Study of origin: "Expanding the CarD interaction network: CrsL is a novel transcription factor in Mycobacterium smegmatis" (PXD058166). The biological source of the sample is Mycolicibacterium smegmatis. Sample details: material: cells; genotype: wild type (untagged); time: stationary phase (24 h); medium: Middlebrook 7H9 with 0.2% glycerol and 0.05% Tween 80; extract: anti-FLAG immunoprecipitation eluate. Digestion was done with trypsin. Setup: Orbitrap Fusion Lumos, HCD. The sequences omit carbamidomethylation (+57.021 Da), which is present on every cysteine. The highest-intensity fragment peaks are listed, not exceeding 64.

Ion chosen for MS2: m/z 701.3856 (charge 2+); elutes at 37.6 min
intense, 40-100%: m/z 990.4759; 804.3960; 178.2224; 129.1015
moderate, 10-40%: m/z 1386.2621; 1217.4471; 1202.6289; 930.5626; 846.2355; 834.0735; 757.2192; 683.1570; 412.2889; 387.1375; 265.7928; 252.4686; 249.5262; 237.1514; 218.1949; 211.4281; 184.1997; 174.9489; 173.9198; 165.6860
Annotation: 804.3960 y7 | 990.4759 y8 | 1202.6289 y10 | 412.2889 b4
Putative peptide: KAVLWTSGWTPR
Probability correct: 0.90
Modifications: none; Monoisotopic mass: 1400.7565 Da; Error: +0.1 ppm; Intensity explained: 29%; Cleavages seen: 3 of 11; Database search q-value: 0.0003; Precursor neutral mass: 1400.757 Da; Order taken from the database: K1-A2, V3-L4, T6-R12